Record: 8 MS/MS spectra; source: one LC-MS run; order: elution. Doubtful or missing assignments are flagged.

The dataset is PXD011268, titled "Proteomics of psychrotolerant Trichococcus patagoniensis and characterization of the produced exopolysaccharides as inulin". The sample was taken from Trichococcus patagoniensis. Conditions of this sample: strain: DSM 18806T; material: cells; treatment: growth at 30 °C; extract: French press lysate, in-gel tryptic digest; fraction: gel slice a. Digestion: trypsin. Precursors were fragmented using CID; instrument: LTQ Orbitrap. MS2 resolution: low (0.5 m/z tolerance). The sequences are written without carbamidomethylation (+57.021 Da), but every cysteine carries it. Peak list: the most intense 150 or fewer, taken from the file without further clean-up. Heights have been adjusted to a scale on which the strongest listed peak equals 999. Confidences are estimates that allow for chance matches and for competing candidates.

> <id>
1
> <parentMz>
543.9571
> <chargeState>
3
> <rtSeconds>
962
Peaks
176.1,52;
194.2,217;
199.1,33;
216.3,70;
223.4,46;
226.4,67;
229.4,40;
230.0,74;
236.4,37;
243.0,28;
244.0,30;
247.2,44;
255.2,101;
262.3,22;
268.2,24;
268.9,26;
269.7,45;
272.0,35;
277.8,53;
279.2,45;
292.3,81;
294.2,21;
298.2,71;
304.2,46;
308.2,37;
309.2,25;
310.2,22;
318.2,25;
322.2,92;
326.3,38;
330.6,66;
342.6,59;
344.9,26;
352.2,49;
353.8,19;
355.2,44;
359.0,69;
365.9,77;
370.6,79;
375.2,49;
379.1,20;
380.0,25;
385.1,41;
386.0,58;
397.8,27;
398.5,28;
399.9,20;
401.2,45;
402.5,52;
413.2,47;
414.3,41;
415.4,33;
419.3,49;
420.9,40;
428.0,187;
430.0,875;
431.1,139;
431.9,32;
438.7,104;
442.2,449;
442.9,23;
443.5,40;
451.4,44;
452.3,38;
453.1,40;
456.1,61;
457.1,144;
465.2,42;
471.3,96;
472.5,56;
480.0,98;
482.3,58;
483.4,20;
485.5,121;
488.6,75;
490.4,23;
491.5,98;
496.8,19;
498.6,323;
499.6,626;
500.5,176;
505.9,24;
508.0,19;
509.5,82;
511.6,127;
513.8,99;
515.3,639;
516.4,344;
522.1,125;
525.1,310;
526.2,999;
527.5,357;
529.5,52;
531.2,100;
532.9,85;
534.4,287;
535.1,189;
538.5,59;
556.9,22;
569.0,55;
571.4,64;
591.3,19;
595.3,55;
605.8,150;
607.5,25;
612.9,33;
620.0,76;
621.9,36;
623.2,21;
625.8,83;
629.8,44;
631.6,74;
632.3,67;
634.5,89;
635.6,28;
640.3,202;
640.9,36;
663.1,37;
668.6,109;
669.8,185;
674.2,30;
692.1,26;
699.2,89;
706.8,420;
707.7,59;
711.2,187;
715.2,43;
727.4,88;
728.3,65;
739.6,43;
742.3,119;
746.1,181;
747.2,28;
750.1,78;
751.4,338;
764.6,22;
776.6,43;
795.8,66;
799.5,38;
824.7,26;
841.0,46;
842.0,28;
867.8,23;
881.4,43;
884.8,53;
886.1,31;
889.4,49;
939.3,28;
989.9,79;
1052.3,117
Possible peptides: unknown

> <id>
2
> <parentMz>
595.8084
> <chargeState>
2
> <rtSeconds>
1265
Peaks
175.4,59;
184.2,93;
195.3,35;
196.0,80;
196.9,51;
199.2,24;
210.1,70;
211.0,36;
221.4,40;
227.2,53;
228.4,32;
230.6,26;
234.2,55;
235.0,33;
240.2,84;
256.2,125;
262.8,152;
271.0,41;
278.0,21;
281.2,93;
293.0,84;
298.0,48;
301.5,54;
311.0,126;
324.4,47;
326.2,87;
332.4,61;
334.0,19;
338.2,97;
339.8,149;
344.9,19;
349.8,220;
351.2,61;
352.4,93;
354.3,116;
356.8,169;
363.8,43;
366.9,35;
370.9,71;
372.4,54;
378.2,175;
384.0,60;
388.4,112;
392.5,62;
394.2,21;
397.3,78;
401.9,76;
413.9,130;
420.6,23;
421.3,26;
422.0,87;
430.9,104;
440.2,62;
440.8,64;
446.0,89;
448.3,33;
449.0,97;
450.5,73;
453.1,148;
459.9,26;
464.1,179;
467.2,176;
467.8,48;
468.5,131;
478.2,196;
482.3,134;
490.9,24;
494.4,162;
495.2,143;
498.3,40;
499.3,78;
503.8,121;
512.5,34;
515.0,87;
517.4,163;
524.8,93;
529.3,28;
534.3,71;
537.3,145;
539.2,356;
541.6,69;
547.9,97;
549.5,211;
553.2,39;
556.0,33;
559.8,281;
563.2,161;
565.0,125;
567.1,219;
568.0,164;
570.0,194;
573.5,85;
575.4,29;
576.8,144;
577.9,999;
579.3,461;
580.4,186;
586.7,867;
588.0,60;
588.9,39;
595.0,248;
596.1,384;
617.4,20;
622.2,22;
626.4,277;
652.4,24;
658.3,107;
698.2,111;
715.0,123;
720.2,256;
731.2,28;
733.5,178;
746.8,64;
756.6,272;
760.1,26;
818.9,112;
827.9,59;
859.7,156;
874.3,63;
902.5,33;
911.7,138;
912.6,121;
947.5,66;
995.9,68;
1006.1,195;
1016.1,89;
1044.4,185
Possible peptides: unknown

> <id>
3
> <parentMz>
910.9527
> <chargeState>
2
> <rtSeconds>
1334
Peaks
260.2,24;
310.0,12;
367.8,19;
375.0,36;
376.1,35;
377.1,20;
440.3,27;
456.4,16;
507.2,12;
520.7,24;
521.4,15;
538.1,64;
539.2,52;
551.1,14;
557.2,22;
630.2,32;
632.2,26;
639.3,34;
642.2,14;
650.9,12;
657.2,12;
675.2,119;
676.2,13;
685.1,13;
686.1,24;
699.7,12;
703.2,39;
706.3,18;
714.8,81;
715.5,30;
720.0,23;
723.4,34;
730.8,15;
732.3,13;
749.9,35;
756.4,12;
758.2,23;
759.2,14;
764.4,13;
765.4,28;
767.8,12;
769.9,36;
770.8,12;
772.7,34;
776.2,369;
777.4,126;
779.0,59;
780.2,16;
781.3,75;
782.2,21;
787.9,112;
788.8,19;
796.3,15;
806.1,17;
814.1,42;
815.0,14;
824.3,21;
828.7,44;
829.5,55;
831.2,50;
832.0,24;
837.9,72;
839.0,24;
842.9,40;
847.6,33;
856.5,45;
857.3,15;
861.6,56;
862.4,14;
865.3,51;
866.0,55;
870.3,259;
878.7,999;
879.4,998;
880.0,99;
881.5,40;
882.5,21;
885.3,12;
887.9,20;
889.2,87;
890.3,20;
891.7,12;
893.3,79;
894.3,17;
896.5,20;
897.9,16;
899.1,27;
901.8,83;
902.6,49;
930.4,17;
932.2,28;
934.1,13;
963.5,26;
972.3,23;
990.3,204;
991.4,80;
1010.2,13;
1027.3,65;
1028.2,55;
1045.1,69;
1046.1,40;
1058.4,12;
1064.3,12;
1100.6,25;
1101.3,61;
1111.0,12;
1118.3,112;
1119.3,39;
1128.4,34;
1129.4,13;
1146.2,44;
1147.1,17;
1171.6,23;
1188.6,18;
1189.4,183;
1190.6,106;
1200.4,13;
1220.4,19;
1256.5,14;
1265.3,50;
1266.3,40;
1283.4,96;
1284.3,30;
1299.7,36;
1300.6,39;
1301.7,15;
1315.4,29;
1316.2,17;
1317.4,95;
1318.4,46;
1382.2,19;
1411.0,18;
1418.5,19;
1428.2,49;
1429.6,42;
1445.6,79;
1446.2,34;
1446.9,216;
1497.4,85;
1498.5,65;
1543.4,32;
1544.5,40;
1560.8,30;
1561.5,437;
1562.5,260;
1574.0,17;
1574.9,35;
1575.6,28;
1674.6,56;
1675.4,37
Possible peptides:
  M[+15.9949]VEQQAQTITHYDLK (0.98)
PTMs: oxidation on M1
Bond coverage: 13 of 14
Order taken from the database: M1-V2
Fragment annotation: 375.0 y3, 538.1 y4, 632.2 b5, 675.2 y5, 676.2 y5 13C, 686.1 b6-NH3, 703.2 b6, 758.2 y6-H2O, 776.2 y6, 777.4 y6 13C, 787.9 y13++, 814.1 b7-NH3, 815.0 b7-NH3 13C, 831.2 b7, 889.2 y7, 890.3 y7 13C, 901.8 parent-H2O++, 932.2 b8, 972.3 y8-H2O, 990.3 y8, 991.4 y8 13C, 1027.3 b9-H2O, 1101.3 y9-NH3, 1118.3 y9, 1119.3 y9 13C, 1128.4 b10-H2O, 1189.4 y10, 1190.6 y10 13C, 1283.4 b11, 1284.3 b11 13C, 1317.4 y11, 1318.4 y11 13C, 1445.6 y12, 1544.5 b13-NH3, 1561.5 b13, 1562.5 b13 13C, 1674.6 b14, 1675.4 b14 13C

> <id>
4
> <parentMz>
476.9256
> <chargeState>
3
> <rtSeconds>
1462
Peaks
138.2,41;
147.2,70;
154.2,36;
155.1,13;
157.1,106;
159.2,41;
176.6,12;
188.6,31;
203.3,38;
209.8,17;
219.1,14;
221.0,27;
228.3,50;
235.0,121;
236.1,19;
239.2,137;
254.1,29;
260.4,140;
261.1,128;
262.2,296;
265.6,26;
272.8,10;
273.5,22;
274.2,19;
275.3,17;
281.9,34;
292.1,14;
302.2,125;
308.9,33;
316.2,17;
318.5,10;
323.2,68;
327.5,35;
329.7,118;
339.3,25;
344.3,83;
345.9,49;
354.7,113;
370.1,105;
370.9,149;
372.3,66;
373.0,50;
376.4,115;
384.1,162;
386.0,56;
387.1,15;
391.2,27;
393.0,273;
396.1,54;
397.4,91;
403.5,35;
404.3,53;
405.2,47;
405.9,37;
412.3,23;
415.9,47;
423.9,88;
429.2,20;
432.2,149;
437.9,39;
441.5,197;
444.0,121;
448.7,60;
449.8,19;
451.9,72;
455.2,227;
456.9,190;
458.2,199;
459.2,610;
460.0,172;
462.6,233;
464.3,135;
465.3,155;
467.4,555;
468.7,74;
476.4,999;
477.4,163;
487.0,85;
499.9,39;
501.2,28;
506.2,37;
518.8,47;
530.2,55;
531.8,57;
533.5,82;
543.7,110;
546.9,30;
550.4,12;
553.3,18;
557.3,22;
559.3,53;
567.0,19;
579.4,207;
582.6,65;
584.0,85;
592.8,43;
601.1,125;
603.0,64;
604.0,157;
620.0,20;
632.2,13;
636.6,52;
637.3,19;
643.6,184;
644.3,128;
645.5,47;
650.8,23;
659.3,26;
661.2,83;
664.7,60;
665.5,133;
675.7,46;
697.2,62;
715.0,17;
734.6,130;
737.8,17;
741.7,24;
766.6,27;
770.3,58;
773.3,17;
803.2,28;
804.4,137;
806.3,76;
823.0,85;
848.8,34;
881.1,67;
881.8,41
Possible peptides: no reliable match

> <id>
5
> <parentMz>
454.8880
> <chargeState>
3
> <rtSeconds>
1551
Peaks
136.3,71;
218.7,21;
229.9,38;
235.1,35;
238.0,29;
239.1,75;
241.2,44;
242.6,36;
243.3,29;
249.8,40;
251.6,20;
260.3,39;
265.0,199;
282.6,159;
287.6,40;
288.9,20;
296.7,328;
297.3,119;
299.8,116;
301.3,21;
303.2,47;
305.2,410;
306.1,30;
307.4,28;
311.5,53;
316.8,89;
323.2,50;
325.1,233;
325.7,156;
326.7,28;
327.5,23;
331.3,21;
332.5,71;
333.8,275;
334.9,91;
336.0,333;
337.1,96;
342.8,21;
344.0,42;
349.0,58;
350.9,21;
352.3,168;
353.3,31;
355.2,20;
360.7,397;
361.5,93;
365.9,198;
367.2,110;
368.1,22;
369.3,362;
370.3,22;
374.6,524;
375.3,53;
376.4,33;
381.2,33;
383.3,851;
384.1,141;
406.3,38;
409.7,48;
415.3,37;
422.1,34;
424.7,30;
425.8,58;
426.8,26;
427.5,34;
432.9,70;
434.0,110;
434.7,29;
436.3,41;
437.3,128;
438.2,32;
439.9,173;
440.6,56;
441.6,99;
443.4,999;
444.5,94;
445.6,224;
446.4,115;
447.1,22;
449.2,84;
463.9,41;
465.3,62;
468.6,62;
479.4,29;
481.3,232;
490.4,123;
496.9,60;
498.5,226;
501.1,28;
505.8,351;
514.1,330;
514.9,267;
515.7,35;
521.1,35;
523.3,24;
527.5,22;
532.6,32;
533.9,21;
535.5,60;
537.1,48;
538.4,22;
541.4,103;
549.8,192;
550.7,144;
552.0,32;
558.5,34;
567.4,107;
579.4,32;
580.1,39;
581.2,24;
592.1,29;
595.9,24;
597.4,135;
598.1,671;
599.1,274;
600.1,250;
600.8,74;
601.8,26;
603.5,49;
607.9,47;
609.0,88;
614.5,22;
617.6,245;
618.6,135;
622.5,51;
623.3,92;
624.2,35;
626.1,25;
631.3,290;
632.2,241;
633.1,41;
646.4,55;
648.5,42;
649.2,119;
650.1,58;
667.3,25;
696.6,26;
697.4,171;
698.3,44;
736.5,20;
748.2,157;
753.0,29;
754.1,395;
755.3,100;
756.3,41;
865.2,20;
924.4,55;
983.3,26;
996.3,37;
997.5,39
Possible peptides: unidentified

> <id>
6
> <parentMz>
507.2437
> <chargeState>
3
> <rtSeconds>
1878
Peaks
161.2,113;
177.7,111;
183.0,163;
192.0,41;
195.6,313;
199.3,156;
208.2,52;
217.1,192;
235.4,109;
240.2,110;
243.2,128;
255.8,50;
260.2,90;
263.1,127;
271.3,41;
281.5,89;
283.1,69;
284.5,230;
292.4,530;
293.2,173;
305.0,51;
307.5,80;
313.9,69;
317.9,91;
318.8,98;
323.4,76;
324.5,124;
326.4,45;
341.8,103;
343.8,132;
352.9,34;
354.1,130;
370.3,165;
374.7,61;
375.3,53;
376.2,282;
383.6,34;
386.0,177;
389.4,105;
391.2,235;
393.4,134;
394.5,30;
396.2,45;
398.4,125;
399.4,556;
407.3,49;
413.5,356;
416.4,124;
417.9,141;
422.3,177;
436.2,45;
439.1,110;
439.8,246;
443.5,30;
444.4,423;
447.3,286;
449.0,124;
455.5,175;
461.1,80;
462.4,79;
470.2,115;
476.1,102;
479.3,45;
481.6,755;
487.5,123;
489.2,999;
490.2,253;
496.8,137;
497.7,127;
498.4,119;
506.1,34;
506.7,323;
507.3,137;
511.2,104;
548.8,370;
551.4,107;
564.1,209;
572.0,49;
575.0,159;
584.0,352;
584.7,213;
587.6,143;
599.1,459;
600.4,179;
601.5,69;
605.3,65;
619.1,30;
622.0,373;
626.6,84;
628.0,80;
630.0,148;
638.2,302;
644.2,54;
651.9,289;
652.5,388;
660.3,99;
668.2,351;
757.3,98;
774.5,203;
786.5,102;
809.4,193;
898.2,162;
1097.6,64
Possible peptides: unidentified

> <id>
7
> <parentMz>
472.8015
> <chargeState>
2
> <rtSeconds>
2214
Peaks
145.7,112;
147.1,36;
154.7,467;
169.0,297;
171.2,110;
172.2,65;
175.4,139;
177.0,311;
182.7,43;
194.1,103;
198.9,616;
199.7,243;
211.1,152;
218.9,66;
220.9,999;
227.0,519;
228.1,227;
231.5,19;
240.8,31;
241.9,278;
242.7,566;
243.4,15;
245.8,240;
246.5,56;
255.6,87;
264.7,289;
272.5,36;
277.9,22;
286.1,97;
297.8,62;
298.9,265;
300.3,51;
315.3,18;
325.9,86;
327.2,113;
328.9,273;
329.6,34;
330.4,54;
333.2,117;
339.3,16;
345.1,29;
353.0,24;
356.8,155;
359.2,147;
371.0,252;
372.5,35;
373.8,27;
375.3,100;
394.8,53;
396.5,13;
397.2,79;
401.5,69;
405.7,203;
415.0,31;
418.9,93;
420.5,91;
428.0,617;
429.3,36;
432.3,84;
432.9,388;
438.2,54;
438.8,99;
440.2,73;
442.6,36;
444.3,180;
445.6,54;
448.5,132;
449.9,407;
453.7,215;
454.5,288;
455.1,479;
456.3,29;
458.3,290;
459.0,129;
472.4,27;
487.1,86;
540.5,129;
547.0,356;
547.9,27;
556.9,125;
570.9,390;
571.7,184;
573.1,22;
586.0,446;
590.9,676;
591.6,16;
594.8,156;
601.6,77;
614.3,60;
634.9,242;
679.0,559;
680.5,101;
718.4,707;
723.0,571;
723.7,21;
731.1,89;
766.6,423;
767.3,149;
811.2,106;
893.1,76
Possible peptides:
  IIFLVPSR (0.30)
Fragment annotation: 198.9 a2, 227.0 b2, 286.1 y5++, 359.2 y3, 440.2 y4-H2O, 458.3 y4, 487.1 b4, 570.9 y5, 718.4 y6

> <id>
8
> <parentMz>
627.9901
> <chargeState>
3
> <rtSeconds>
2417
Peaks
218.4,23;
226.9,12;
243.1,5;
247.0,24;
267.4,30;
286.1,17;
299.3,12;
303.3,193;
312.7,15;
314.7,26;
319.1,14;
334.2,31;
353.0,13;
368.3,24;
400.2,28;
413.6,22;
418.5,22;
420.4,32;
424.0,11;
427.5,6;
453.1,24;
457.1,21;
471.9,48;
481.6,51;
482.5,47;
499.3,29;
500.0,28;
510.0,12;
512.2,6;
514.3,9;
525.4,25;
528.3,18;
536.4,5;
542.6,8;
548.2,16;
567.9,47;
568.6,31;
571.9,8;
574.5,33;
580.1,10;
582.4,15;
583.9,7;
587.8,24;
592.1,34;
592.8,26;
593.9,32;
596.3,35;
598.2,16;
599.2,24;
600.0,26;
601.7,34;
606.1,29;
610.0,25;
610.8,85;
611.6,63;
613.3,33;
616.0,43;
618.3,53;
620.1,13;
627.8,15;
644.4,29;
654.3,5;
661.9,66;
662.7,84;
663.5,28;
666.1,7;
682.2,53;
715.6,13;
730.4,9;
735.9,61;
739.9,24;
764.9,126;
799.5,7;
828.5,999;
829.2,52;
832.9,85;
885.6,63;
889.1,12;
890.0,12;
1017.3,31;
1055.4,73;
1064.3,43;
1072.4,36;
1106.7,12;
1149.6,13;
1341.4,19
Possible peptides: unassigned